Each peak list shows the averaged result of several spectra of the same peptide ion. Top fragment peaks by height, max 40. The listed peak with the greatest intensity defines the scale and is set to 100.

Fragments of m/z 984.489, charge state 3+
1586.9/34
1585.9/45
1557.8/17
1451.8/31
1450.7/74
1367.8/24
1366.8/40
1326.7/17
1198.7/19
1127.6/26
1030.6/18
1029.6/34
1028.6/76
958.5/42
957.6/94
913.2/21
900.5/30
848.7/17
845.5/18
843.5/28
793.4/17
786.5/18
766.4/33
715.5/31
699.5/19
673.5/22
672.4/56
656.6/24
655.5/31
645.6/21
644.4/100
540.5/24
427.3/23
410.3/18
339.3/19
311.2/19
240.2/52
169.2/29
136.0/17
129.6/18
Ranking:
1. ERLSSVPSGGGAIDMGAPAAVAGGGAAPAEEAK (0.90)
Calculated monoisotopic mass: 2950.4454 Da; Matched intensity: 61%; Bonds covered: 12 of 32; Species: Zea mays
What each peak is: 644.4 (y6), 645.6 (y6 13C), 672.4 (b6), 673.5 (b6 13C), 715.5 (y7), 786.5 (y8), 793.4 (b17^2+), 843.5 (y9), 900.5 (y10), 913.2 (b20^2+), 957.6 (y11), 958.5 (y11 13C), 1028.6 (y12), 1029.6 (y12 13C), 1127.6 (y13), 1198.7 (y14), 1326.7 (b14), 1366.8 (y16), 1557.8 (a17), 1585.9 (b17), 1586.9 (b17 13C)

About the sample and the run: Organism(s): Zea mays. The fragmentation method was HCD. The fragment scans are low resolution (about ±0.5 m/z).